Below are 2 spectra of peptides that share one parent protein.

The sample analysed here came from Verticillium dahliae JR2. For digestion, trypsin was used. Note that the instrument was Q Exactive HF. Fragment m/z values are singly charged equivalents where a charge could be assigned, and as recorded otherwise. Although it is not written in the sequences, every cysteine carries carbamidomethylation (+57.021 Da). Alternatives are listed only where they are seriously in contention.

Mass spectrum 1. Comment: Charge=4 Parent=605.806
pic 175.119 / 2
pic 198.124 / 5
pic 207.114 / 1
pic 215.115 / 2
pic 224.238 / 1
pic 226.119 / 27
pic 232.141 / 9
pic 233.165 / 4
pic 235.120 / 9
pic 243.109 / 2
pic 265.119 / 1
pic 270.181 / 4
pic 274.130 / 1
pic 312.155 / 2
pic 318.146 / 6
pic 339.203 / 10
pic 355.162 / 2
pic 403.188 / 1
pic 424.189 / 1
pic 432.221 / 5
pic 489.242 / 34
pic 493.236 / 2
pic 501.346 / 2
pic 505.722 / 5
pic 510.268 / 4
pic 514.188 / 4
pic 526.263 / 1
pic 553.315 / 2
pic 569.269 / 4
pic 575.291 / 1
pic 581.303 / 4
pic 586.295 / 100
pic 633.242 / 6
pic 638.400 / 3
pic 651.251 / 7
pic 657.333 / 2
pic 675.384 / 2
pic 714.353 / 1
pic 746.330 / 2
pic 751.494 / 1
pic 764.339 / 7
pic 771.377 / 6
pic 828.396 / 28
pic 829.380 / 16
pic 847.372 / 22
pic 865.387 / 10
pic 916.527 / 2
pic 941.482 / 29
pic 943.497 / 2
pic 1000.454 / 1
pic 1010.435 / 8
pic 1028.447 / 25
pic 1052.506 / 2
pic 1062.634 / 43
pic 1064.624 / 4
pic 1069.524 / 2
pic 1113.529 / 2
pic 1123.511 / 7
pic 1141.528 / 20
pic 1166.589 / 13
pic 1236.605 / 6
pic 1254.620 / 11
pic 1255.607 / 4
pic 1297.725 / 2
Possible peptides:
* HPWDDITYILPQLGGGAPGAEGR: 99%
Ions assigned:
pic 175.119 / 2 y1
pic 198.124 / 5 internal PQ-CO
pic 207.114 / 1 ?
pic 215.115 / 2 y2-NH3
pic 224.238 / 1 ?
pic 226.119 / 27 internal PQ
pic 232.141 / 9 y2
pic 233.165 / 4 ?
pic 235.120 / 9 b2
pic 243.109 / 2 internal GGGA
pic 265.119 / 1 internal TY
pic 270.181 / 4 ?
pic 274.130 / 1 ?
pic 312.155 / 2 ?
pic 318.146 / 6 ?
pic 339.203 / 10 internal LPQ
pic 355.162 / 2 internal PGAE
pic 403.188 / 1 b3-H2O
pic 424.189 / 1 b7-H2O++
pic 432.221 / 5 y4
pic 489.242 / 34 y5
pic 493.236 / 2 ?
pic 501.346 / 2 ?
pic 505.722 / 5 b8-H2O++
pic 510.268 / 4 internal PQLGGG
pic 514.188 / 4 ?
pic 526.263 / 1 y12-H2O++
pic 553.315 / 2 ?
pic 569.269 / 4 y6-NH3
pic 575.291 / 1 y13-NH3++
pic 581.303 / 4 ?
pic 586.295 / 100 y6
pic 633.242 / 6 b5-H2O
pic 638.400 / 3 ?
pic 651.251 / 7 b5
pic 657.333 / 2 y7
pic 675.384 / 2 ?
pic 714.353 / 1 y8
pic 746.330 / 2 b6-H2O
pic 751.494 / 1 ?
pic 764.339 / 7 b6
pic 771.377 / 6 y9
pic 828.396 / 28 y10
pic 829.380 / 16 ?
pic 847.372 / 22 b7-H2O
pic 865.387 / 10 b7
pic 916.527 / 2 ?
pic 941.482 / 29 y11
pic 943.497 / 2 ?
pic 1000.454 / 1 a8
pic 1010.435 / 8 b8-H2O
pic 1028.447 / 25 b8
pic 1052.506 / 2 y12-NH3
pic 1062.634 / 43 ?
pic 1064.624 / 4 ?
pic 1069.524 / 2 ?
pic 1113.529 / 2 ?
pic 1123.511 / 7 ?
pic 1141.528 / 20 b9
pic 1166.589 / 13 y13
pic 1236.605 / 6 b10-H2O
pic 1254.620 / 11 b10
pic 1255.607 / 4 ?
pic 1297.725 / 2 ?

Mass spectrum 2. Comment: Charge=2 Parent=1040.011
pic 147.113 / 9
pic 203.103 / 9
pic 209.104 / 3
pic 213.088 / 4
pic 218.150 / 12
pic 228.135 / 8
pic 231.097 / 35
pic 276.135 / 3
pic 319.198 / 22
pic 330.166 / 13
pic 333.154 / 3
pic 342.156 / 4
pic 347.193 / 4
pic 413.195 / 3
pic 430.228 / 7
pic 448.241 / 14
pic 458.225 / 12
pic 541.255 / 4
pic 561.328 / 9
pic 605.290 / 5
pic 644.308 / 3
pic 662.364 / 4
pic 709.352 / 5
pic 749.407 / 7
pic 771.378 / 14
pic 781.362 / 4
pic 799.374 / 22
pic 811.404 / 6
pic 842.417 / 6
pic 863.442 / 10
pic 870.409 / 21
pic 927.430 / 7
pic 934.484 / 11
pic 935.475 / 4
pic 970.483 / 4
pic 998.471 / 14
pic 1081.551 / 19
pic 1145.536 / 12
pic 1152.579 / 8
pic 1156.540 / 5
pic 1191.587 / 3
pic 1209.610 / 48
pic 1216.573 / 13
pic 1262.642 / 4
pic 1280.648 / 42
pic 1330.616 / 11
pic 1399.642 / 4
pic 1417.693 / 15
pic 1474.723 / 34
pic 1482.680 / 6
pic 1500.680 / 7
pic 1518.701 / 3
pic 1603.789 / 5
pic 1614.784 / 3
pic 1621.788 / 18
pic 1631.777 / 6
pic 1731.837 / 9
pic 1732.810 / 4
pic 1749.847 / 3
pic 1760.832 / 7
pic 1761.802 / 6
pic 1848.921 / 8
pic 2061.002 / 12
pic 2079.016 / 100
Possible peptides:
* TEVQFGHAGAFANSTLETAK: 99%
Ions assigned:
pic 147.113 / 9 y1
pic 203.103 / 9 a2
pic 209.104 / 3 internal HA
pic 213.088 / 4 b2-H2O
pic 218.150 / 12 y2
pic 228.135 / 8 internal VQ
pic 231.097 / 35 b2
pic 276.135 / 3 internal QF
pic 319.198 / 22 y3
pic 330.166 / 13 b3
pic 333.154 / 3 internal QFG
pic 342.156 / 4 internal FGH
pic 347.193 / 4 ?
pic 413.195 / 3 internal FGHA
pic 430.228 / 7 y4-H2O
pic 448.241 / 14 y4
pic 458.225 / 12 b4
pic 541.255 / 4 ?
pic 561.328 / 9 y5
pic 605.290 / 5 b5
pic 644.308 / 3 b6-H2O
pic 662.364 / 4 y6
pic 709.352 / 5 y14++
pic 749.407 / 7 y7
pic 771.378 / 14 a7
pic 781.362 / 4 b7-H2O
pic 799.374 / 22 b7
pic 811.404 / 6 y16++
pic 842.417 / 6 a8
pic 863.442 / 10 y8
pic 870.409 / 21 b8
pic 927.430 / 7 b9
pic 934.484 / 11 y9
pic 935.475 / 4 ?
pic 970.483 / 4 ?
pic 998.471 / 14 b10
pic 1081.551 / 19 y10
pic 1145.536 / 12 b11
pic 1152.579 / 8 y11
pic 1156.540 / 5 ?
pic 1191.587 / 3 y12-H2O
pic 1209.610 / 48 y12
pic 1216.573 / 13 b12
pic 1262.642 / 4 y13-H2O
pic 1280.648 / 42 y13
pic 1330.616 / 11 b13
pic 1399.642 / 4 b14-H2O
pic 1417.693 / 15 y14
pic 1474.723 / 34 y15
pic 1482.680 / 6 ?
pic 1500.680 / 7 b15-H2O
pic 1518.701 / 3 b15
pic 1603.789 / 5 y16-H2O
pic 1614.784 / 3 ?
pic 1621.788 / 18 y16
pic 1631.777 / 6 b16
pic 1731.837 / 9 y17-H2O
pic 1732.810 / 4 y17-NH3
pic 1749.847 / 3 y17
pic 1760.832 / 7 b17
pic 1761.802 / 6 ?
pic 1848.921 / 8 y18
pic 2061.002 / 12 ?
pic 2079.016 / 100 precursor

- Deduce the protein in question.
  ATP citrate synthase (BJF96_g365, A0A2J8D2Y1).

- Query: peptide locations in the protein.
  TEVQFGHAGAFANSTLETAK (296-315), HPWDDITYILPQLGGGAPGAEGR (628-650).

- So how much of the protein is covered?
  The peptides include 43 of the 655 residues of the protein (7%).